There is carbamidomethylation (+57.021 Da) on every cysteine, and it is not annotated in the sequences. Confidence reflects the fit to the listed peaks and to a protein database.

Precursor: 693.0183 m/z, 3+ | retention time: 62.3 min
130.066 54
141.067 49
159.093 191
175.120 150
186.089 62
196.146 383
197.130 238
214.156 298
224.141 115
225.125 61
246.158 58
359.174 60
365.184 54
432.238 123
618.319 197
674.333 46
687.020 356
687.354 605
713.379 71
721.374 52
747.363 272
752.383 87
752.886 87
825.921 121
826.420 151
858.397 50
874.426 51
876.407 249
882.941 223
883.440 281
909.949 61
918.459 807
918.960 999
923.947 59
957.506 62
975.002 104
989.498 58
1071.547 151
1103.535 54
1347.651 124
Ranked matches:
1. QLANFRPFNLEEWWAR (99%)
Mods: none | Chemical formula: C98H137N27O24 | Monoisotopic mass: 2076.0330 Da | Backbone bonds with an ion: 14 of 15 | Protein: Uncharacterized protein LOC113497541 isoform X1 (LOC113497541, A0A7E5VXT7) | Location: 93-108 | Taxon: Trichoplusia ni
Fragment matches:
  175.120 y1
  246.158 y2
  432.238 y3
  618.319 y4
  747.363 y5
  876.407 y6
  989.498 y7
  1103.535 y8
  1347.651 y10
  674.333 y10++
  752.383 y11++
  825.921 y12++
  882.941 y13++
  918.459 y14++
  975.002 y15++
  858.397 y6-H2O
  874.426 y13-NH3++
  909.949 y14-NH3++
  224.141 b2-H2O
  225.125 b2-NH3
  713.379 b6-NH3
  957.506 b8-NH3
  1071.547 b9-NH3
  721.374 b12-H2O++
  214.156 a2
  687.020 precursor-H2O+++
  687.354 precursor-NH3+++
  186.089 int(AN)
  359.174 int(PFN)
  159.093 W immonium
  752.886 y11++ 13C
  826.420 y12++ 13C
  883.440 y13++ 13C
  918.960 y14++ 13C

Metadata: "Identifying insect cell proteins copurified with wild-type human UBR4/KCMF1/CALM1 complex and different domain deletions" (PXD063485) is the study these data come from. organism=Trichoplusia ni. Sample conditions: strain: High Five cells; material: purified recombinant human UBR4/KCMF1/CALM1 complex with copurified insect proteins; extract: HisTrap affinity and size-exclusion purification. The protein sample was treated with trypsin for digestion. Mass spectrometer Orbitrap Exploris 480, fragmentation HCD.